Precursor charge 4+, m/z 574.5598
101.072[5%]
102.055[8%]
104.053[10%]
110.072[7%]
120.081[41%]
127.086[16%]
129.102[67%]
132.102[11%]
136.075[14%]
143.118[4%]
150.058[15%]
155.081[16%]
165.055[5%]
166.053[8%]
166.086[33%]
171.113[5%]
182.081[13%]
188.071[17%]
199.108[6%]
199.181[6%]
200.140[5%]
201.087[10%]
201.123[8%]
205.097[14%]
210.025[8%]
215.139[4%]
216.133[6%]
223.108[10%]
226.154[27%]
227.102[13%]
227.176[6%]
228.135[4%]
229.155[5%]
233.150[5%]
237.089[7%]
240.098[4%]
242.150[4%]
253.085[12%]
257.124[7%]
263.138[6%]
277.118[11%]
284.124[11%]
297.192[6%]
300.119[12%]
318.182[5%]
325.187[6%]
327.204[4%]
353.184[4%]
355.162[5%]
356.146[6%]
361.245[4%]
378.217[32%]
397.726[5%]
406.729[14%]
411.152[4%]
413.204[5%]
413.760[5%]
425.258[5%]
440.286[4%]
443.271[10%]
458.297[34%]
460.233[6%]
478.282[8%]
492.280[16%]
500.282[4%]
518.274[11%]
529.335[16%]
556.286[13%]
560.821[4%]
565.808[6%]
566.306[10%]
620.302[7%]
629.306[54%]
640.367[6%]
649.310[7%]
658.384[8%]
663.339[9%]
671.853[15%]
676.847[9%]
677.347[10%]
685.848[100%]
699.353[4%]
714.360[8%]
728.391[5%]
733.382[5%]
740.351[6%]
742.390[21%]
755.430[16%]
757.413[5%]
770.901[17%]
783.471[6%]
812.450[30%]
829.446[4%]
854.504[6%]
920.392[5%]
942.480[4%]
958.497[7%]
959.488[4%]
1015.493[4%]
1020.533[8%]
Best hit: KDRTKAEEPSDLIGPEAPKTL
Confidence in the match: near certain
Close rivals: none
Modified residues: none
Theoretical neutral mass: 2294.2118 Da
Explained intensity: 43%
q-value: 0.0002
Protein: NF-kappa-B-activating protein (NKAP, Q8N5F7)
Residues: 279-299
Neutral mass: 2294.210 Da
What each peak is:
y1: 132.102
y2: 233.150
y3: 361.245
y4: 458.297
y5: 529.335
y7: 755.430
y7++: 378.217
y8: 812.450
y8++: 406.729
b7: 829.446
b8: 958.497
b11++: 629.306
b12++: 685.848
b13++: 742.390
b14++: 770.901
y2-H2O: 215.139
y4-H2O: 440.286
y6-H2O: 640.367
y8-H2O++: 397.726
b2-NH3: 227.102
b11-H2O++: 620.302
b12-H2O++: 676.847
b13-H2O++: 733.382
b18-NH3++: 959.488
a2: 216.133
internal GPE: 284.124
internal APK: 297.192
internal PSD: 300.119
internal PKT: 327.204
internal GPEA: 355.162
internal EEP: 356.146
internal PSDL: 413.204
imm E: 102.055
b12-H2O++ isotope: 677.347

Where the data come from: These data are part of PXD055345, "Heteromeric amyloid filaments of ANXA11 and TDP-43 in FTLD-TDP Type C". The sample derives from Homo sapiens. Conditions of this sample: material: prefrontal cortex, sarkosyl-insoluble filament extract; clinical group: FTLD-TDP type C; extract: sarkosyl-insoluble, chymotrypsin digest; fraction: 2. enzyme=chymotrypsin. Setup: Q Exactive Plus, HCD.